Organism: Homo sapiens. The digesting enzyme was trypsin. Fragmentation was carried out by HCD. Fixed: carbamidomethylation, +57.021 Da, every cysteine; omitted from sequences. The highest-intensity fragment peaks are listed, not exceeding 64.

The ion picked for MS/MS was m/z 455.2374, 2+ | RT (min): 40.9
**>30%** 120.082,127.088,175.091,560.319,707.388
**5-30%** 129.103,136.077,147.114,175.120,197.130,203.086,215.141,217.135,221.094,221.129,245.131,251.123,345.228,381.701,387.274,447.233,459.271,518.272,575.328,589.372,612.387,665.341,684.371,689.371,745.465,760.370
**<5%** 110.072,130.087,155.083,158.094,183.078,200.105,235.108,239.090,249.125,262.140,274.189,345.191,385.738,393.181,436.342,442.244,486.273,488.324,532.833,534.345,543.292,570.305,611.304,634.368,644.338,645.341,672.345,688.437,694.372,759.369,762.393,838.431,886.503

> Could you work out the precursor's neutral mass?
(m/z − 1.00728) × 2 = 908.460 Da.

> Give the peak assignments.
y(6)+ (707.388); imm(F) (120.082); y(5)+ (560.319); a(2)+ (175.091); y(4)+ (459.271); b(2)+ (203.086); y(1)+ (175.120); y(6)-H2O+ (689.371); internal-FT-CO (221.129); y(3)+ (345.228); y(7)+ (838.431); y(4)-NH3+ (442.244); y(6)-H2O++ (345.191); internal-FT (249.125); y(5)-NH3+ (543.292); y(1)-NH3+ (158.094)

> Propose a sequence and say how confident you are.
1. AMFTNGLR (confidence 99%)

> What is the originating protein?
Kelch-like ECH-associated protein 1 (KEAP1, Q14145), residues 109 to 116.

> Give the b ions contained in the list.
b2.

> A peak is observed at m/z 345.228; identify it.
For m/z 345.228, the assignment is y(3)+: the last 3 residues (GLR), charge 1+.

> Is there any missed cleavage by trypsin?
No missed sites.